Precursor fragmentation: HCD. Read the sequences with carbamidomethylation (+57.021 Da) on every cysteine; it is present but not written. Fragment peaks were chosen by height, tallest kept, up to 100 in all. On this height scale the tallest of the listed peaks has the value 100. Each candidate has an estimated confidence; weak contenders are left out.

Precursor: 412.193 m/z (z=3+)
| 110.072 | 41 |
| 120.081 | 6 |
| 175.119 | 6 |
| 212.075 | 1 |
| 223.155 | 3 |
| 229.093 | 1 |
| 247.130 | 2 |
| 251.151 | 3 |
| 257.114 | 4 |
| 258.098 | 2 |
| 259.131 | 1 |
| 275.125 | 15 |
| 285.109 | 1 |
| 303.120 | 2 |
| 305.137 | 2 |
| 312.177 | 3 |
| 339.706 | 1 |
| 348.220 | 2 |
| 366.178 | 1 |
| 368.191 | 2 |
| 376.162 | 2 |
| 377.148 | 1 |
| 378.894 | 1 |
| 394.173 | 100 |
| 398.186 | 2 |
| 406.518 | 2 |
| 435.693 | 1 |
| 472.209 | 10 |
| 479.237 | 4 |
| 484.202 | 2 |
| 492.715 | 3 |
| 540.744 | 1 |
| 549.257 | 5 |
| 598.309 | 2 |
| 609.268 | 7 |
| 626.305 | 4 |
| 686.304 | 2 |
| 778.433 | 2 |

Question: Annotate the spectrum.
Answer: 175.119 y1 +R | 312.177 y2 +H | 472.209 y3 +C | 609.268 y4 +H | 305.137 y4^2 | 435.693 y6^2 +NF | 492.715 y7^2 +N | 549.257 y8^2 +L | 251.151 b2 +HL | 479.237 b4 +NN | 626.305 b5 +F | 484.202 y7-NH3^2 | 540.744 y8-NH3^2 | 223.155 a2 | 598.309 a5 | 406.518 precursor-NH3^3 | 229.093 int(NN) | 376.162 int(NNF) | 110.072 imm. H | 120.081 imm. F

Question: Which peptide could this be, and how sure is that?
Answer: HLNNFHCHR (prob. 99%)

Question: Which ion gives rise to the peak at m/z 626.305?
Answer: The peak at m/z 626.305 is the ion b5, which here means the first 5 residues (HLNNF), charge 1+.

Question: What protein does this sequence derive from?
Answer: Putative protein RNF216-like (RNF216P1, Q6NUR6), residues 12 to 20 (shared; other genes: 1).